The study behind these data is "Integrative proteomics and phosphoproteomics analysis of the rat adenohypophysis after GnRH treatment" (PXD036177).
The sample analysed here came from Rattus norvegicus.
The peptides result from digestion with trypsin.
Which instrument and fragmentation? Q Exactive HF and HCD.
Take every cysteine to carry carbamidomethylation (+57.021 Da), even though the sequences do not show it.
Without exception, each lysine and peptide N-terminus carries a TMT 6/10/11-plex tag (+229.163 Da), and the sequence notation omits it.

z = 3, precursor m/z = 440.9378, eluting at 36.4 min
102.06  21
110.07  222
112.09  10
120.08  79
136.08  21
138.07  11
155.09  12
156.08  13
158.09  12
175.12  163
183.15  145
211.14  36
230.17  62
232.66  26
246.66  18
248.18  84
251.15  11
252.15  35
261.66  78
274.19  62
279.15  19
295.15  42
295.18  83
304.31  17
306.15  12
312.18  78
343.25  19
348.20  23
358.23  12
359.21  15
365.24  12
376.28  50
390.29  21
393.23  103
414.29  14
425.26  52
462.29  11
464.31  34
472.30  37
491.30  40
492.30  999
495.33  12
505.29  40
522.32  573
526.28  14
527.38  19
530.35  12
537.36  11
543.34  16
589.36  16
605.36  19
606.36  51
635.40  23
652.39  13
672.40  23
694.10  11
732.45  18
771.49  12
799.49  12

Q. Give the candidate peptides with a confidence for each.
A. YVPPIPIHR
Confidence: high

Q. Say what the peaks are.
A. b(2) 492.30 | y(4) 522.32 | H immonium 110.07 | y(1) 175.12 | int(PI-CO) 183.15 | b(1) 393.23 | y(4)²⁺ 261.66 | y(2) 312.18 | whole tag 230.17 | y(3) 425.26 | y(2)-NH3 295.15 | y(4)-NH3 505.29 | int(PI) 211.14 | a(2) 464.31 | y(5) 635.40 | int(PIH) 348.20 | Y immonium 136.08 | y(6) 732.45 | b(3) 589.36 | y(1)-NH3 158.09 | b(5) 799.49 | a(1) 365.24 | int(IH) 251.15 | R-NH3 immonium 112.09

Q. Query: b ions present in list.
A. b1, b2, b3 and b5.

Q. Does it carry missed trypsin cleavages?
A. None.

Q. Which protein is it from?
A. General transcription factor 3C polypeptide 1 (Gtf3c1, Q63505), residues 883 to 891.